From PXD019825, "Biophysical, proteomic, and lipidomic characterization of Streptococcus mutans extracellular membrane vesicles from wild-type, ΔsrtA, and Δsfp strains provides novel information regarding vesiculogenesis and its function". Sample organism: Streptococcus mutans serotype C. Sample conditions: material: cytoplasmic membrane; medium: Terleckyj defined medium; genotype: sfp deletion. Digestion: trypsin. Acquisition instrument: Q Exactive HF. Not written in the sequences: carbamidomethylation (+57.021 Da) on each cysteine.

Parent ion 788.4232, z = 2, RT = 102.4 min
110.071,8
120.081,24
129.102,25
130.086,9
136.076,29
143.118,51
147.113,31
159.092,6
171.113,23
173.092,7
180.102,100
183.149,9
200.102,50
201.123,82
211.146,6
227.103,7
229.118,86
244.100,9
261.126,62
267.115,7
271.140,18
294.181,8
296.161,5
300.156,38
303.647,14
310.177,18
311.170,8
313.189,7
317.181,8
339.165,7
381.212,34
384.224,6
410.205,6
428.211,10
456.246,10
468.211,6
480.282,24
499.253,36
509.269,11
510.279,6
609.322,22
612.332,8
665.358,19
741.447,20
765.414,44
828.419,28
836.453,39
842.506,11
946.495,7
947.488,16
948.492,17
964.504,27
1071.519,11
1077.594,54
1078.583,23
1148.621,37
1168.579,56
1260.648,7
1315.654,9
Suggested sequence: DLAQALQAGVEVAYK, probability 0.99
Modified residues: none | Formula: C70H114N18O23 | Calculated monoisotopic mass: 1574.8304 Da | Error: +0.9 ppm | Intensity explained: 64% | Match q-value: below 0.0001 | Species: Streptococcus mutans | Order not shown by the fragments: D1-L2, G9-V10
Matched peaks:
* 129.102 = y1-H2O
* 130.086 = y1-NH3
* 136.076 = immonium Y
* 143.118 = internal VA-CO
* 147.113 = y1
* 171.113 = internal VA
* 200.102 = internal AQ
* 201.123 = a2
* 229.118 = b2
* 271.140 = internal AQA
* 300.156 = b3
* 310.177 = y2
* 313.189 = internal LAQ
* 381.212 = y3
* 384.224 = internal LAQA
* 410.205 = b4-H2O
* 428.211 = b4
* 480.282 = y4
* 499.253 = b5
* 609.322 = y5
* 612.332 = b6
* 665.358 = y13-H2O++
* 765.414 = y7
* 836.453 = y8
* 946.495 = y9-H2O
* 947.488 = y9-NH3
* 948.492 = y9-NH3 isotope
* 964.504 = y9
* 1077.594 = y10
* 1148.621 = y11